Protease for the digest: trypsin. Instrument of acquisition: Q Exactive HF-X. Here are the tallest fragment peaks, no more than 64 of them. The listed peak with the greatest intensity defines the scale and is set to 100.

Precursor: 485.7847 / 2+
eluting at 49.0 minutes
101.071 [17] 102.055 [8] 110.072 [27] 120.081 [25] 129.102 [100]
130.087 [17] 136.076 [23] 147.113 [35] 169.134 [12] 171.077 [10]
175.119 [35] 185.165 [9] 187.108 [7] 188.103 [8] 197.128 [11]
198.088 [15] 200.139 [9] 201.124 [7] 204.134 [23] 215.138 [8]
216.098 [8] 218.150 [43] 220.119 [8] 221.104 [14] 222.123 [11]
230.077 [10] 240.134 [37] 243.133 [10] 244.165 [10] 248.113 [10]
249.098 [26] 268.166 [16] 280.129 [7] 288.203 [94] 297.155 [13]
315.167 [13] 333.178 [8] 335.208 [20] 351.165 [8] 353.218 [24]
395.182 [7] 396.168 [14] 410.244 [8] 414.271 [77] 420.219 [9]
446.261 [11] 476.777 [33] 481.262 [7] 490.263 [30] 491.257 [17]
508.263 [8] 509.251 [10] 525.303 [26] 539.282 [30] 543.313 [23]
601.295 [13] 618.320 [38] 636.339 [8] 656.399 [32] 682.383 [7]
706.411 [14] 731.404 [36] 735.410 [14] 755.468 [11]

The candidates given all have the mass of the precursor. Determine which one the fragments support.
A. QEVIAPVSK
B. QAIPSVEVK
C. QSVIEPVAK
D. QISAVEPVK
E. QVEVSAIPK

C, sequence QSVIEPVAK.

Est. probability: 0.99
What each peak is:
y1 +K: 147.113
y2 +A: 218.150
y4 +PV: 414.271
y5 +E: 543.313
y6 +I: 656.399
y7 +V: 755.468
b2 +QS: 216.098
b3 +V: 315.167
y1-H2O: 129.102
y1-NH3: 130.087
y2-H2O: 200.139
y2-NH3: 201.124
y5-H2O: 525.303
b2-H2O: 198.088
b3-H2O: 297.155
b4-H2O: 410.244
b5-H2O: 539.282
b6-H2O: 636.339
b7-H2O: 735.410
a1: 101.071
a2: 188.103
precursor-H2O++: 476.777
PVA internal: 268.166
immonium E: 102.055